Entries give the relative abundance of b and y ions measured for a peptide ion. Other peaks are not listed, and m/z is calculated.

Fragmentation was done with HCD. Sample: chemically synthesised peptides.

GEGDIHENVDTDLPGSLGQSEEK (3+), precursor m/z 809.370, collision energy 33
147.11 222 y1
187.07 325 b2
276.16 220 y2
492.23 287 y4
609.26 169 b6
738.31 157 b7
852.35 171 b8
951.42 568 b9
1031.50 274 y10
1034.50 328 y19++
1066.44 124 b10
1282.52 999 b12
1395.60 346 b13

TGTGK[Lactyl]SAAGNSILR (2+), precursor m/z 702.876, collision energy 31
159.08 131 b2
175.12 346 y1
260.12 82 b3
288.20 53 y2
317.15 55 b4
401.29 22 y3
459.22 51 b10++
488.32 45 y4
517.26 82 b5
544.81 35 y10++
559.28 66 b12++
573.32 9 y11++
602.36 86 y5
604.29 13 b6
659.38 316 y6
730.42 370 y7
746.37 9 b8
801.46 412 y8
803.39 10 b9
888.49 999 y9
917.43 10 b10
1004.46 29 b11
1088.61 50 y10
1145.63 81 y11

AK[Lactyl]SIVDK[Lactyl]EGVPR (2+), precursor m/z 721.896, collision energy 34
175.12 186 y1
272.16 315 b2
272.17 225 y2
359.19 225 b3
371.24 18 y3
428.26 171 y4
472.28 24 b4
557.30 70 y5
757.42 268 y6
872.45 415 y7
971.52 612 y8
1084.60 304 y9
1171.62 999 b10
1171.63 999 y10

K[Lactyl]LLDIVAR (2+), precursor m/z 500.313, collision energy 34
175.12 158 y1
246.16 53 y2
314.21 157 b2
345.22 80 y3
427.29 82 b3
458.31 332 y4
542.32 37 b4
573.34 322 y5
686.42 999 y6
799.50 359 y7

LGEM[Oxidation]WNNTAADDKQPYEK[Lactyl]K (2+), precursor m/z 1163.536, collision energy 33
147.11 132 y1
171.11 206 b2
300.16 239 b3
347.23 641 y2
447.19 192 b4
476.27 351 y3
736.39 999 y5
864.45 202 y6
1293.63 192 y10